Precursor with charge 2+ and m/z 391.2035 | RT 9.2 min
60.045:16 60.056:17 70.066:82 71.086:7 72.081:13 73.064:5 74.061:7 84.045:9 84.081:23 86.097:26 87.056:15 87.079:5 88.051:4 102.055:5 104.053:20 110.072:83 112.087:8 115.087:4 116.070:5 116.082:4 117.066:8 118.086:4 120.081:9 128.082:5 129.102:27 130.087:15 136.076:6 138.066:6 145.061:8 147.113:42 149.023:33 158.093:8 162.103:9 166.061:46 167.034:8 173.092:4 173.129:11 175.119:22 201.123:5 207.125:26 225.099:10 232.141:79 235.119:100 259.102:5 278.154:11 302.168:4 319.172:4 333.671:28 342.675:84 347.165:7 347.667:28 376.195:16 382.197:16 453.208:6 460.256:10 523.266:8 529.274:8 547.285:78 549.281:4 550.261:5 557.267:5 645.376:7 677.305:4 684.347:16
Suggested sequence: PHSIDGR, probability 98%
PTMs: none | Chemical formula: C32H52N12O11 | Precursor error: +5.9 ppm | Bond coverage: 6 of 6
Explained peaks: immonium S 60.045, immonium P 70.066, immonium L/I 86.097, immonium H 110.072, immonium R-NH3 112.087, y1-NH3 158.093, int SI-CO 173.129, y1 175.119, int SI 201.123, a2 207.125, int HS 225.099, y2 232.141, b2 235.119, y6-H2O(2+) 333.671, y6(2+) 342.675, y3 347.165, p-H2O(2+) 382.197, int HSID 453.208, y4 460.256, y5-H2O 529.274, y5 547.285, b5 550.261, y6 684.347

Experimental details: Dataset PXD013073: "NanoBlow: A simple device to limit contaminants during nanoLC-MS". The sample was prepared from Mus musculus. Peptides were produced with trypsin as the protease. The fragmentation method was HCD, and the measurements were made on Q Exactive.